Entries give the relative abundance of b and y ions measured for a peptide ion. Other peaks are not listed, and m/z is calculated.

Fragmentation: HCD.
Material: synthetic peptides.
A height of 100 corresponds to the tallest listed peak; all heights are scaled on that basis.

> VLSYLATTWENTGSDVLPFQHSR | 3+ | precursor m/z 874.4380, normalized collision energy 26
175.119:12 "y1",
213.160:49 "b2",
262.151:8 "y2",
300.192:16 "b3",
386.198:22 "y6 2+",
399.210:10 "y3",
442.741:3 "y7 2+",
463.255:9 "b4",
576.339:5 "b5",
729.360:4 "y13 2+",
771.390:100 "y6",
793.882:18 "y14 2+",
884.474:24 "y7",
886.921:37 "y15 2+",
937.445:30 "y16 2+",
983.542:16 "y8",
987.969:64 "y17 2+",
1023.487:93 "y18 2+",
1080.029:43 "y19 2+",
1098.569:8 "y9",
1161.561:21 "y20 2+",
1185.601:4 "y10",
1205.077:88 "y21 2+",
1242.623:12 "y11",
1586.756:8 "y14"

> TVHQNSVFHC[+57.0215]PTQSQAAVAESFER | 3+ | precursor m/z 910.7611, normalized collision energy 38
175.119:65 "y1",
201.123:9 "b2",
226.119:6 "y3 2+",
304.162:10 "y2",
338.182:100 "b3",
451.230:8 "y3",
466.241:25 "b4",
525.759:11 "b9 2+",
538.262:73 "y4",
580.284:15 "b5",
605.775:9 "b10 2+",
667.305:41 "y5",
667.316:41 "b6",
738.342:68 "y6",
766.384:23 "b7",
812.370:8 "b14 2+",
837.410:39 "y7",
908.447:56 "y8",
913.453:26 "b8",
979.484:64 "y9",
1050.512:6 "b9",
1107.543:25 "y10",
1194.575:53 "y11",
1210.542:4 "b10",
1307.595:5 "b11",
1322.634:16 "y12",
1423.681:11 "y13",
1520.734:57 "y14",
1680.765:11 "y15"

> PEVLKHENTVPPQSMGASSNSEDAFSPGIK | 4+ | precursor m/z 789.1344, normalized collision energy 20
147.113:6 "y1",
227.103:6 "b2",
414.271:33 "y4",
501.303:30 "y5",
519.607:13 "b14 3+",
574.309:100 "b10 2+",
582.294:29 "b16 3+",
605.973:9 "b17 3+",
622.835:8 "b11 2+",
634.984:10 "b18 3+",
648.372:31 "y6",
719.409:10 "y7",
731.020:10 "b21 3+",
778.907:29 "b14 2+",
799.362:6 "y16 2+",
812.376:15 "b23 3+",
834.436:37 "y8",
836.055:8 "b24 3+",
844.427:20 "b15 2+",
872.938:9 "b16 2+",
885.078:11 "b25 3+",
908.457:36 "b17 2+",
943.456:6 "y27 3+",
947.495:6 "b8",
963.478:26 "y9",
965.447:12 "b28 3+",
1003.960:13 "y20 2+",
1050.510:17 "y10",
1052.510:13 "b20 2+",
1147.611:29 "b10",
1164.553:11 "y11",
1251.585:14 "y12",
1253.579:9 "b24 2+",
1338.617:6 "y13",
1466.676:6 "y15"

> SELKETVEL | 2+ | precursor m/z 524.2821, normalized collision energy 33
132.102:100 "y1",
217.082:59 "b2",
261.145:11 "y2",
330.166:20 "b3",
344.679:5 "b6 2+",
458.261:25 "b4",
587.304:42 "b5",
688.351:59 "b6",
718.398:14 "y6",
787.420:41 "b7",
831.482:19 "y7",
916.462:17 "b8"

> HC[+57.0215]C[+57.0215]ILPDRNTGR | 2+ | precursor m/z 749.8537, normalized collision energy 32
175.119:53 "y1",
232.140:10 "y2",
298.097:100 "b2",
333.188:10 "y3",
447.231:32 "y4",
458.127:33 "b3",
571.212:52 "b4",
601.309:32 "y10 2+",
603.332:93 "y5",
681.324:58 "y11 2+",
684.296:77 "b5",
815.412:21 "y7",
896.375:59 "b7",
928.496:10 "y8",
1041.580:11 "y9",
1166.519:9 "b9",
1201.611:11 "y10",
1324.589:16 "b11"

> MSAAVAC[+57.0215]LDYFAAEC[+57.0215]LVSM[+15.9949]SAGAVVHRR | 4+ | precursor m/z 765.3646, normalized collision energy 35
175.119:100 "y1",
219.080:21 "b2",
290.117:35 "b3",
318.186:6 "y9 3+",
361.154:34 "b4",
460.222:19 "b5",
468.279:9 "y3",
476.775:14 "y9 2+",
531.260:21 "b6",
593.809:33 "y11 2+",
643.343:36 "y12 2+",
691.290:9 "b7",
699.885:24 "y13 2+",
779.901:32 "y14 2+",
844.422:25 "y15 2+",
879.941:28 "y16 2+",
915.459:41 "y17 2+",
919.401:25 "b9",
988.993:12 "y18 2+",
1082.464:9 "b10"

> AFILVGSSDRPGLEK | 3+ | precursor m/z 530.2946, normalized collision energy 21
147.113:2 "y1",
219.113:33 "b2",
332.197:18 "b3",
445.281:8 "b4",
451.241:1 "y8 2+",
494.757:3 "y9 2+",
523.267:41 "y10 2+",
544.349:3 "b5",
572.801:53 "y11 2+",
600.822:1 "b12 2+",
629.344:89 "y12 2+",
685.886:100 "y13 2+",
759.420:4 "y14 2+"

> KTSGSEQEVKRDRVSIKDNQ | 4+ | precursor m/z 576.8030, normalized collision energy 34
147.076:40 "y1",
230.150:7 "b2",
261.119:12 "y2",
376.146:1 "y3",
461.235:1 "b5",
480.267:6 "y8 2+",
486.611:5 "y12 3+",
504.241:2 "y4",
563.296:1 "b15 3+",
572.311:32 "y14 3+",
590.278:3 "b6",
600.990:4 "b16 3+",
615.326:3 "y15 3+",
617.325:1 "y5",
644.336:11 "y16 3+",
663.343:18 "y17 3+",
673.339:2 "b12 2+",
682.031:14 "b18 3+",
692.354:82 "y18 3+",
704.357:4 "y6",
718.337:2 "b7",
720.045:36 "b19 3+",
726.037:100 "y19 3+",
793.934:2 "y13 2+",
803.426:1 "y7",
847.379:1 "b8",
857.963:2 "y14 2+",
900.982:7 "b16 2+",
922.485:3 "y15 2+",
966.001:7 "y16 2+",
994.511:9 "y17 2+",
1038.027:4 "y18 2+"

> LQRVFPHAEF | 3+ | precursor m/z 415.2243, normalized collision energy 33
166.086:100 "y1",
199.629:8 "b3 2+",
242.150:4 "b2",
249.163:2 "b4 2+",
322.698:9 "b5 2+",
371.224:24 "b6 2+",
398.251:31 "b3",
439.753:49 "b7 2+",
475.272:15 "b8 2+",
497.319:19 "b4",
503.225:12 "y4",
539.793:9 "b9 2+",
565.791:9 "y9 2+",
600.278:16 "y5",
644.388:52 "b5",
741.441:9 "b6"

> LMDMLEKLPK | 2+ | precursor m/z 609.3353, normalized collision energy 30
147.113:14 "y1",
244.166:61 "y2",
245.132:26 "b2",
357.250:16 "y3",
360.159:54 "b3",
364.239:3 "y6 2+",
429.760:8 "y7 2+",
485.345:15 "y4",
487.273:27 "y8 2+",
491.199:9 "b4",
552.793:48 "y9 2+",
604.283:4 "b5",
614.387:27 "y5",
727.471:29 "y6",
733.326:5 "b6",
858.512:24 "y7",
861.421:16 "b7",
973.539:100 "y8",
1071.558:1 "b9",
1104.579:20 "y9"

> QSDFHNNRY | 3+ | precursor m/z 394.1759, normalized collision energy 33
182.081:3 "y1",
216.098:1 "b2",
331.125:1 "b3",
338.182:5 "y2",
352.167:82 "y5 2+",
425.701:25 "y6 2+",
452.225:24 "y3",
483.215:15 "y7 2+",
500.223:1 "b8 2+",
526.731:11 "y8 2+",
566.268:100 "y4",
703.327:28 "y5",
850.395:3 "y6",
965.422:1 "y7"

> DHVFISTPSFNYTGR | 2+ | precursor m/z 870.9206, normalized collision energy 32
175.119:10 "y1",
232.140:2 "y2",
253.093:100 "b2",
333.188:2 "y3",
352.162:81 "b3",
496.251:2 "y4",
499.230:31 "b4",
610.294:1 "y5",
612.314:11 "b5",
699.346:1 "b6",
844.395:2 "y7",
941.448:35 "y8",
1042.495:13 "y9",
1129.527:44 "y10",
1242.611:22 "y11",
1389.680:28 "y12",
1488.748:4 "y13"